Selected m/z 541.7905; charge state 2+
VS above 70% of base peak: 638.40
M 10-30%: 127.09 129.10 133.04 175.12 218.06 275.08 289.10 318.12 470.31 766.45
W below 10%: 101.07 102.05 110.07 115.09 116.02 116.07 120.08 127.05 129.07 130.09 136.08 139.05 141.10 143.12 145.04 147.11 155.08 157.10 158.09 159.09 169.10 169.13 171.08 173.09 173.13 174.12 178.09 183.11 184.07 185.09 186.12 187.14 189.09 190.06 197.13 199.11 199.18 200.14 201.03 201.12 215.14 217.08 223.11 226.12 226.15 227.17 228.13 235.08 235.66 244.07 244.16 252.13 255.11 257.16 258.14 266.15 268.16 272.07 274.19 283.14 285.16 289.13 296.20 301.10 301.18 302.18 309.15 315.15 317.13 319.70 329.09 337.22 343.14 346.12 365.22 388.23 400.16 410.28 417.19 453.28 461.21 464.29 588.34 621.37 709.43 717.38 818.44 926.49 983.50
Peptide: VGC(+57.02)GAPAPVVR
Confidence in the match: 99%
PTMs: carbamidomethylation on C3
Elemental formula: C46H79N15O13S
Error: -3.5 ppm
Matched intensity: 64%
Bonds covered: 8 of 10
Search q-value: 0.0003
Source protein: Lactoperoxidase (LPO, P22079)
Neutral mass: 1081.566 Da
Peptide ends: one end was not made by the enzyme
Residues the ladder does not order: P6-A7, P8-V9
Peak identities: 175.12 is y1 +R, 274.19 is y2 +V, 470.31 is y4 +PV, 638.40 is y6 +PA, 319.70 is y6^2+, 709.43 is y7 +A, 766.45 is y8 +G, 926.49 is y9 +C(+57.02), 983.50 is y10 +G, 157.10 is b2 +VG, 317.13 is b3 +C(+57.02), 158.09 is y1-NH3, 257.16 is y2-NH3, 453.28 is y4-NH3, 621.37 is y6-NH3, 129.10 is a2, 289.13 is a3, 101.07 is int GA-CO, 129.07 is int GA, 141.10 is int AP-CO, 169.10 is int AP, 169.13 is int PV-CO, 190.06 is int GC(+57.02)-CO, 197.13 is int PV, 218.06 is int GC(+57.02), 226.12 is int GAP, 266.15 is int PAP, 268.16 is int APV, 275.08 is int GC(+57.02)G, 289.10 is int C(+57.02)GA, 296.20 is int PVV, 346.12 is int GC(+57.02)GA, 365.22 is int PAPV, 464.29 is int PAPVV, 133.04 is immonium C(cam)

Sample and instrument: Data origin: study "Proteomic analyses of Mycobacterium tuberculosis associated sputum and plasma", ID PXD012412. The study covers Mycobacterium tuberculosis and Homo sapiens. Proteomic survey of sputum and blood plasma from people with active tuberculosis, latent tuberculosis and healthy individuals, aiming to find biomarkers that distinguish infection outcomes. Recorded for this sample: extract: FASP tryptic digest. Cleavage enzyme: trypsin. Mass spectrometer: Q Exactive. Fragmentation method: HCD.